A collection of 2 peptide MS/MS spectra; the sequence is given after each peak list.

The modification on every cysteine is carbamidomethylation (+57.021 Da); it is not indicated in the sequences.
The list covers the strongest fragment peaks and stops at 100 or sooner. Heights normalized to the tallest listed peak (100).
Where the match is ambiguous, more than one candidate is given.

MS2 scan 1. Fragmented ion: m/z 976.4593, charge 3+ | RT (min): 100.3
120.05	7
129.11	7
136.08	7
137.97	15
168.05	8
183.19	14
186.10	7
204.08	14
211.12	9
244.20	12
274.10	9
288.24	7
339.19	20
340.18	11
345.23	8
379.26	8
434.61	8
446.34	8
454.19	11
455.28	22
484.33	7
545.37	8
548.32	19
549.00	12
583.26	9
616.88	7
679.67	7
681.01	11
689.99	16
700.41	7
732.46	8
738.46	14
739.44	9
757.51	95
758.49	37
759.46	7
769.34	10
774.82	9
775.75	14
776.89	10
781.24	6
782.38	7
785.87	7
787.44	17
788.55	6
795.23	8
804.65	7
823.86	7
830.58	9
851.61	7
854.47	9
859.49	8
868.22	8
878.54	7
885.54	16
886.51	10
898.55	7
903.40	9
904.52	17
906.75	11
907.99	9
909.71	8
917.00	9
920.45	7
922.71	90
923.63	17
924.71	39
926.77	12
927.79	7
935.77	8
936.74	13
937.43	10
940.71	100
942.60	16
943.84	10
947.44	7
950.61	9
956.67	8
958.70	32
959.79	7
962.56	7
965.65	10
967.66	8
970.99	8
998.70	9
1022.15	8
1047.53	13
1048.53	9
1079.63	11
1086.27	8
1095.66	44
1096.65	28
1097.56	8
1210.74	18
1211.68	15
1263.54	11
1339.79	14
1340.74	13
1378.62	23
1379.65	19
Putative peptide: SSTAEHSSPYSEDPIEDPLQPDVTGIR, probability 0.99
Mods: none
Peak assignments: {"y2+": 288.24, "y3+": 345.23, "y4+": 446.34, "y5+": 545.37, "y7+": 757.51, "y7++": 379.26, "y8+": 885.54, "y9+": 998.70, "y10+": 1095.66, "y11+": 1210.74, "y12+": 1339.79, "y14++": 775.75, "y17++": 940.71, "b7+": 700.41, "b8+": 787.44, "b10+": 1047.53, "b12+": 1263.54, "b13+": 1378.62, "b13++": 689.99, "b14++": 738.46, "b16++": 859.49, "b17++": 917.00, "b18++": 965.65, "b19++": 1022.15, "b20++": 1086.27, "b8-H2O+": 769.34, "b13-H2O++": 681.01, "b15-H2O++": 785.87, "b18-H2O++": 956.67, "imm. Y": 136.08, "y7+ isotope": 758.49, "b8+ isotope": 788.55, "y8+ isotope": 886.51, "b10+ isotope": 1048.53, "y10+ isotope": 1096.65, "y11+ isotope": 1211.68, "y12+ isotope": 1340.74, "b13+ isotope": 1379.65}

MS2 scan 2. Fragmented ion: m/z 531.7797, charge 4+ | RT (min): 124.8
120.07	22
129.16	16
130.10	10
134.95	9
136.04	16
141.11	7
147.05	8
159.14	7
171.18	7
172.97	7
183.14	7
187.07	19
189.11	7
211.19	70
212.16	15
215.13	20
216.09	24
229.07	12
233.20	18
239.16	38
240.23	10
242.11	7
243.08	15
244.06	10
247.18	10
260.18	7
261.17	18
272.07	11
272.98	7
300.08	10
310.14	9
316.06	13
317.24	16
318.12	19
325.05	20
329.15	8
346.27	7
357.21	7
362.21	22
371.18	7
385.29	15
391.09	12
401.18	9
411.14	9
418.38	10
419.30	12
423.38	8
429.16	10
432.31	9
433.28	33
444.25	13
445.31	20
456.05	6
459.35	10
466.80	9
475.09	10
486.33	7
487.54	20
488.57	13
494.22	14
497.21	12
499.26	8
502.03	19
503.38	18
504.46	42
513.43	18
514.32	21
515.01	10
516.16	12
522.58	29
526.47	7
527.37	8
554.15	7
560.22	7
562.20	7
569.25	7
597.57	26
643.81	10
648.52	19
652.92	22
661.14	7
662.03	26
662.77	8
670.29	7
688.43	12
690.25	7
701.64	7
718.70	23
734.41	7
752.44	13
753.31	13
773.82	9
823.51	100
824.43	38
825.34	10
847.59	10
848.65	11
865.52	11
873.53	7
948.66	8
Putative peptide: ADLEMQIESLKEELAYLK at M+1, probability 0.99
Mods: none
Peak assignments: {"y1+": 147.05, "y2+": 260.18, "y3+": 423.38, "y4+": 494.22, "y7+": 865.52, "y7++": 433.28, "y9++": 554.15, "y10++": 597.57, "y11++": 662.03, "y12++": 718.70, "b2+": 187.07, "b3+": 300.08, "b4+": 429.16, "b5+": 560.22, "b6+": 688.43, "y2-H2O+": 242.11, "b6-H2O+": 670.29, "a2+": 159.14, "a3+": 272.07, "imm. Y": 136.04}

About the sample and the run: The biological source of the sample is Homo sapiens. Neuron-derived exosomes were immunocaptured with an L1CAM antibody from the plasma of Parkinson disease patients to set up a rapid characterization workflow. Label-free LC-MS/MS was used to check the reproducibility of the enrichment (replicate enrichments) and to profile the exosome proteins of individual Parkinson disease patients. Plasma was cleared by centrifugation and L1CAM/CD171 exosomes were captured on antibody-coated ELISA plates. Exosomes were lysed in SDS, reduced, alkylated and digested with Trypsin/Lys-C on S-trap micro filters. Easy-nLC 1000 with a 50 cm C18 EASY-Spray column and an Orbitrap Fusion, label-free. Experimental condition: material: neuron-derived exosomes from blood plasma; extract: L1CAM immunocapture, S-trap tryptic digest. The digest was prepared with trypsin. Data were collected with HCD fragmentation on Orbitrap Fusion. Fragments were measured at unit resolution, so match them within 0.5 m/z.